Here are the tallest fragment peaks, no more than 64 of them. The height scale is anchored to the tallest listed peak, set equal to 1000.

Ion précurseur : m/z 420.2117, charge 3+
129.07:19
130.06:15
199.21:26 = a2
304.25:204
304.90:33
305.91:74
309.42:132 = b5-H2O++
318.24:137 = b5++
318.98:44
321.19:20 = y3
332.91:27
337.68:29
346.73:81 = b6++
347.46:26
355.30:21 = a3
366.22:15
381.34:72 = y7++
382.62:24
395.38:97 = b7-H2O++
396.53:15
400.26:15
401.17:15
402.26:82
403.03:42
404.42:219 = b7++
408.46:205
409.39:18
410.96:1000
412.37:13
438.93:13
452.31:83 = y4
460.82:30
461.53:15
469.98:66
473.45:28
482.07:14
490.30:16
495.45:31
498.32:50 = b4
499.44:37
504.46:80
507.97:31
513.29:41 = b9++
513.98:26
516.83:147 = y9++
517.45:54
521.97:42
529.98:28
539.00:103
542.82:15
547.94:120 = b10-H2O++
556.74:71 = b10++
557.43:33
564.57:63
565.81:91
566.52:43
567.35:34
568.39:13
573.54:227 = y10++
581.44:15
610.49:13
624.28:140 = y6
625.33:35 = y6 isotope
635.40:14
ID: IIRDHGDMSSK
Chance of being right: 99%
Mods: none
Monoisotopic mass: 1257.6136 Da
Precursor error: -0.2 ppm
Backbone bonds with an ion: 9 of 10
Residues the ladder does not order: R3-D4

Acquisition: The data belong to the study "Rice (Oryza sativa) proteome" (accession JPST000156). The biological source of the sample is Oryza sativa. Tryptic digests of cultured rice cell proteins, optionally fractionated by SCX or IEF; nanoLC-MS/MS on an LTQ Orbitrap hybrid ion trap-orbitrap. The peptides result from digestion with trypsin. Which instrument? LTQ Orbitrap. Expect fragment mass errors of up to 0.5 m/z.